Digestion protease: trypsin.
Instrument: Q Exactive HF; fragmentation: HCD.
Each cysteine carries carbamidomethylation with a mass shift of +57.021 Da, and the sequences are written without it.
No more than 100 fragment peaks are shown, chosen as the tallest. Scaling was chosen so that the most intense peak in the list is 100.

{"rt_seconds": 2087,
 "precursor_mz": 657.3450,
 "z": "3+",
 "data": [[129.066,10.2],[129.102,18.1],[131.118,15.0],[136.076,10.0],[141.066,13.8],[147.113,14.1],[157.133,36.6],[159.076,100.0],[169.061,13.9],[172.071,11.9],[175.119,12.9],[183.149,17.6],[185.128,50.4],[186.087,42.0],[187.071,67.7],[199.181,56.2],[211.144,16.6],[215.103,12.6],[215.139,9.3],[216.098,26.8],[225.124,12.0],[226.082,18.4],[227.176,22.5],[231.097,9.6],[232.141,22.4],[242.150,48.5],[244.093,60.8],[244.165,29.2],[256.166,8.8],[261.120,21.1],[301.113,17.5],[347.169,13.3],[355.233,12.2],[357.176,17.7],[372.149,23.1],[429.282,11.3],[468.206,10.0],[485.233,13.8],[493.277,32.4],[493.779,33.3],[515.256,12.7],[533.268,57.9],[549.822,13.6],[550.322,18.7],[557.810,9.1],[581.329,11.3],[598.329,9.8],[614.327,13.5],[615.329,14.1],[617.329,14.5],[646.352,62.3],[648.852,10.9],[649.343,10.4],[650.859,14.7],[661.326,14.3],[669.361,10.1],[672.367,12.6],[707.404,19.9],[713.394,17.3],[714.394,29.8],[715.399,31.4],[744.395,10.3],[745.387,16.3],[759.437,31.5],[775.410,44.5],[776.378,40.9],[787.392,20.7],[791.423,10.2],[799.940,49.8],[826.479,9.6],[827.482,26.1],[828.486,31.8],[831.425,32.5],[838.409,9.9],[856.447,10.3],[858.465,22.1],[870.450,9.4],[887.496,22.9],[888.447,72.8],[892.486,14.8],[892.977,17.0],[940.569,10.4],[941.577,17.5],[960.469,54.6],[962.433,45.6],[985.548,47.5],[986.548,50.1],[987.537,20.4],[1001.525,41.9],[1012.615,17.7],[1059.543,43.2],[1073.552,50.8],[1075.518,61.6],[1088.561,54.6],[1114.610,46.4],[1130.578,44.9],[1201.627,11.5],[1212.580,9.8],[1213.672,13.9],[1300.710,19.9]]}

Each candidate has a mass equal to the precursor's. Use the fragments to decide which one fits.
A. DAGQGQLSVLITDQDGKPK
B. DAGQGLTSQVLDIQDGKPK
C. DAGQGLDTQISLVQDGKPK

A - DAGQGQLSVLITDQDGKPK. b and y ions with a match: 18 for A, 9 for B and 9 for C.

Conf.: confident
Peaks accounted for: 129.102 -> y1-H2O | 147.113 -> y1 | 159.076 -> a2 | 169.061 -> b2-H2O | 187.071 -> b2 | 216.098 -> a3 | 226.082 -> b3-H2O | 244.093 -> b3 | 244.165 -> y2 | 355.233 -> y3-NH3 | 372.149 -> b4 | 429.282 -> y4 | 557.810 -> y10++ | 650.859 -> y12++ | 672.367 -> y6 | 707.404 -> y13++ | 787.392 -> y7 | 791.423 -> y15-NH3++ | 799.940 -> y15++ | 838.409 -> b9-H2O | 888.447 -> y8 | 892.486 -> y17++ | 1001.525 -> y9 | 1114.610 -> y10 | 1213.672 -> y11 | 1300.710 -> y12
Likely interfering peptide: NGEALIVVPNER [z=2] - 172.071 -> b2 | 175.119 -> y1 | 301.113 -> b3 | 485.233 -> b5 | 515.256 -> y4 | 614.327 -> y5 | 713.394 -> y6 | 826.479 -> y7